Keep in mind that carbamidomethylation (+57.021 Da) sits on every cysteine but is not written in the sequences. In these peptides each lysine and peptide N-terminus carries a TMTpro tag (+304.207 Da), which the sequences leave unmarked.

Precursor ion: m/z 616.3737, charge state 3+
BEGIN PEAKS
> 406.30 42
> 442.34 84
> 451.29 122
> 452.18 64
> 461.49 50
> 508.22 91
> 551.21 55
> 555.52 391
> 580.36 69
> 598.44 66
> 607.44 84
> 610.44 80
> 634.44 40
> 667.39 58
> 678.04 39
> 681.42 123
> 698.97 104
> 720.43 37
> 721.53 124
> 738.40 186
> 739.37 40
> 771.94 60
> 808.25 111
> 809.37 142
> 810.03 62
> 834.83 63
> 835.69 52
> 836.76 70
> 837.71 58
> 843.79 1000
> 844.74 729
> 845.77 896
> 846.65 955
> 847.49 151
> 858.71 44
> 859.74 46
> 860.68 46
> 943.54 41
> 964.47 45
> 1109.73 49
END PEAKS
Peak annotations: y1 +K at 451.29 | y2^2 +K at 442.34 | y4 +PE at 1109.73 | y4^2 at 555.52 | y6^2 +SA at 634.44 | y7^2 +S at 678.04 | y8^2 +S at 721.53 | b1 +T at 406.30 | b3 +SS at 580.36 | b4 +S at 667.39 | b5 +A at 738.40 | b7 +PE at 964.47 | b8^2 +K at 698.97 | b5-18 at 720.43 | b5 13C at 739.37
Best hit: TSSSAPEKK
ID confidence: confident, 99%
Modified residues: only the fixed ones
Monoisotopic mass: 1846.0982 Da
Precursor error: +0.6 ppm
Intensity explained: 22%
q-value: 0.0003
Protein: Protein bassoon (Bsn, O88778)
Protein positions: 598-606
Protein's organism: Rattus norvegicus
Neutral mass: 1846.099 Da
Residues the ladder does not order: P6-E7

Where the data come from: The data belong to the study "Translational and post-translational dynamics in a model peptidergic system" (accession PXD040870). Biological source: Rattus norvegicus. Sample details: strain: Sprague Dawley; material: supraoptic nucleus (neuronal cell bodies); group: treatments mixed within TMT plex: control and 48 h water deprivation; fraction: 13. The proteins underwent trypsin digestion. Which instrument and fragmentation? Orbitrap Fusion Lumos and CID. Fragments were measured at unit resolution, so match them within 0.5 m/z.